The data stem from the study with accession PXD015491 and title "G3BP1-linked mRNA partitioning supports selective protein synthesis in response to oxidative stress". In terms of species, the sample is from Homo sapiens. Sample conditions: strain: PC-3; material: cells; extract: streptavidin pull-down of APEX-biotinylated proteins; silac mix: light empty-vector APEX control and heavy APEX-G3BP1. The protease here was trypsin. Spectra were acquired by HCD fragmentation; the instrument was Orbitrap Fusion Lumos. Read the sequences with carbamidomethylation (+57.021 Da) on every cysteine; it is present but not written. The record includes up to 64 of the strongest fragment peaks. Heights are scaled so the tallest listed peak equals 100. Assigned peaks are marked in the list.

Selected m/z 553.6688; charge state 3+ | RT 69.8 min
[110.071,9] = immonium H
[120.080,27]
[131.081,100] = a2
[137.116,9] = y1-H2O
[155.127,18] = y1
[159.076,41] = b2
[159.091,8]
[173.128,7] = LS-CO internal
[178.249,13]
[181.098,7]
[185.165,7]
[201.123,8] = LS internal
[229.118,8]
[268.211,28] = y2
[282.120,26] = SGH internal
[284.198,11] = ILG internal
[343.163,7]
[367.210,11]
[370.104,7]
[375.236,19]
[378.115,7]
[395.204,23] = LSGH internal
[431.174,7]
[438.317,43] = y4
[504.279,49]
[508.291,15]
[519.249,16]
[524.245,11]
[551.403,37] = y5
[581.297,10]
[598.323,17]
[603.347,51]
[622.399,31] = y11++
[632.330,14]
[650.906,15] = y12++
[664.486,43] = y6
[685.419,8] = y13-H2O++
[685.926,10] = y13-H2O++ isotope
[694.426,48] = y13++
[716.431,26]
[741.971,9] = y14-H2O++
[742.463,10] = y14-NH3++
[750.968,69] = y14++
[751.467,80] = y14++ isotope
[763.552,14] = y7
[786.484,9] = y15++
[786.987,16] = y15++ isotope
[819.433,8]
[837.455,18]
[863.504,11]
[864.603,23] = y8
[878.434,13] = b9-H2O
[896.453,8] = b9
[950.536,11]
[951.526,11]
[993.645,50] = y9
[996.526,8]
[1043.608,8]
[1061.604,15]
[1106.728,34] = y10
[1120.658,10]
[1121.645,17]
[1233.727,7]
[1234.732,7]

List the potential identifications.
SALSGHLETVILGLLK(+8)
Assignment confidence: 0.99
Runners-up: nothing close

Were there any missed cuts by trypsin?
Count: 0.